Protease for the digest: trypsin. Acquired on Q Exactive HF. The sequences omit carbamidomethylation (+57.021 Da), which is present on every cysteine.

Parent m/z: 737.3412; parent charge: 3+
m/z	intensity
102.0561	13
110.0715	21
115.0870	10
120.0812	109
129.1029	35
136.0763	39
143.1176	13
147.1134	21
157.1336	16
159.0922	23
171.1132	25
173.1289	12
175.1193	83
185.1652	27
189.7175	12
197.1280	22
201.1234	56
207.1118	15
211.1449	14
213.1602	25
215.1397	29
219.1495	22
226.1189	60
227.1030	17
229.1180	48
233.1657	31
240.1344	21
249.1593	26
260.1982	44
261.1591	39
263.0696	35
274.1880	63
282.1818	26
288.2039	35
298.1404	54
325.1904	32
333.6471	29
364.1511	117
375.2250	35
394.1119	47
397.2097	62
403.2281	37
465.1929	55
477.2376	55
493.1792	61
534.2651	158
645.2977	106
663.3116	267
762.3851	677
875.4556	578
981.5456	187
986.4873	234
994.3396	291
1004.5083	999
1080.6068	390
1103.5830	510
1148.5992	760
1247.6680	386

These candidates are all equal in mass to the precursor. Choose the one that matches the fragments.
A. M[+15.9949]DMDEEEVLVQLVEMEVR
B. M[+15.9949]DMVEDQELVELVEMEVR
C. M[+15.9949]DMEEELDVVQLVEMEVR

Answer: B

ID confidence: 0.85
Lower-ranked matches: MDM[+15.9949]VEDQELVELVEMEVR (0.10)
Fragment annotation for the first candidate:
y_8+: 1004.5083
y_6+: 762.3851
y_7+: 875.4556
y_9+: 1103.5830
b_8+: 994.3396
y_5+: 663.3116
y_8-H2O+: 986.4873
y_4+: 534.2651
y_5-H2O+: 645.2977
y_1+: 175.1193
y_2+: 274.1880
b_4+: 493.1792
internal-VE-CO: 201.1234
internal-VE: 229.1180
b_3+: 394.1119
y_3+: 403.2281
b_2+: 263.0696
internal-LV-CO: 185.1652
internal-LV: 213.1602
E immonium: 102.0561